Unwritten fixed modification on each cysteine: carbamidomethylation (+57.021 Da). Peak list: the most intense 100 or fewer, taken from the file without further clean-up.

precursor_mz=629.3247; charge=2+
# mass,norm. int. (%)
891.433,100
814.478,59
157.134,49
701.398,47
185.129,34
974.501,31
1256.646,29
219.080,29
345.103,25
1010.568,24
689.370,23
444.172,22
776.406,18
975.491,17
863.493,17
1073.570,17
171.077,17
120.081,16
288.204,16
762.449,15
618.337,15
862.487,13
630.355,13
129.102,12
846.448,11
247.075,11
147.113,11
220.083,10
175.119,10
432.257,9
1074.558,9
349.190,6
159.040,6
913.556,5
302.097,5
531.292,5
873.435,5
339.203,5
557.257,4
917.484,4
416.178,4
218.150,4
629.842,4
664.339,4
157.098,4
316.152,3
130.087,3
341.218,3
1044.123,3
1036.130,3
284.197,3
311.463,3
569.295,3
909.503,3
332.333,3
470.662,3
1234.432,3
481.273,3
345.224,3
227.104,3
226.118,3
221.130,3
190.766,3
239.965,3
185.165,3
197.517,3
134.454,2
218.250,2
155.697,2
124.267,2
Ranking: {"[Carbamyl]-DADVLAVQDLR": 0.90}
Modifications: carbamylation on the N-terminus
Theoretical neutral mass: 1256.6361 Da
Matched intensity: 27%
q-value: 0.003
Observed mass: 1256.635 Da
Order taken from the database: A2-D3, A6-V7, Q8-D9
Peak annotations:
y1: 175.12
y2: 288.20
y4: 531.29
y6: 701.40
y7: 814.48
y8: 913.56
b1: 159.04
b3: 345.10
b4: 444.17
b5: 557.26
y9-H2O: 1010.57
a4: 416.18
int. VLA: 284.20

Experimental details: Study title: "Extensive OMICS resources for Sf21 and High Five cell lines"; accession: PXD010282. The study covers Spodoptera frugiperda and Trichoplusia ni. Recorded for this sample: strain: High Five; material: cells; extract: tryptic peptides, high pH reversed-phase prefractionated; method: MaxQuant Andromeda peak list, HCD FTMS. The digesting enzyme was trypsin. Multiply charged fragments may be listed at their singly charged m/z, since the data were charge-deconvoluted.